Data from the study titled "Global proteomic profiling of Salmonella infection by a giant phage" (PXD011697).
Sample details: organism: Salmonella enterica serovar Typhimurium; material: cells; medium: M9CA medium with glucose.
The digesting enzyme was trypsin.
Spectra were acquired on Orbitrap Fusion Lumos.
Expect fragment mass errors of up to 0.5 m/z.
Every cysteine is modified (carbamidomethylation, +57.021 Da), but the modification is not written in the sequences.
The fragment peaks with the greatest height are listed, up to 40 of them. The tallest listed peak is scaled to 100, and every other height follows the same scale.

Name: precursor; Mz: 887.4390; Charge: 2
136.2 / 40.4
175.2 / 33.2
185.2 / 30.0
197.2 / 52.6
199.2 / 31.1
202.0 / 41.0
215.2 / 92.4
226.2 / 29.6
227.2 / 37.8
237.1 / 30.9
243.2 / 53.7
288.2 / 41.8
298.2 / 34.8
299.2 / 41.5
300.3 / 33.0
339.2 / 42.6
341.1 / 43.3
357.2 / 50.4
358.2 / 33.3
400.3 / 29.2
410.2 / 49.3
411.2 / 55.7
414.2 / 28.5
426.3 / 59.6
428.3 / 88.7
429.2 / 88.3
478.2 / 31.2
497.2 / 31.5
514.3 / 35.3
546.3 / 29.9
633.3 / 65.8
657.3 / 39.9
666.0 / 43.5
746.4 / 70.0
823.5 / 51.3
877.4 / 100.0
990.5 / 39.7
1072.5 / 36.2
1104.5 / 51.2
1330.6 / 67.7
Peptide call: EISNPENLMLSEELR, 0.98
Explained intensity: 40%
Cleavages seen: 10 of 14
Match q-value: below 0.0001
Stretches of unproven order: E1-I2, S3-N4, P5-E6
Annotated peaks: 175.2 (y1); 288.2 (y2); 546.3 (y4); 633.3 (y5); 746.4 (y6); 877.4 (y7); 990.5 (y8); 1104.5 (y9); 1330.6 (y11); 666.0 (y11^2+); 243.2 (b2); 400.3 (y3-17); 226.2 (b2-17); 215.2 (a2)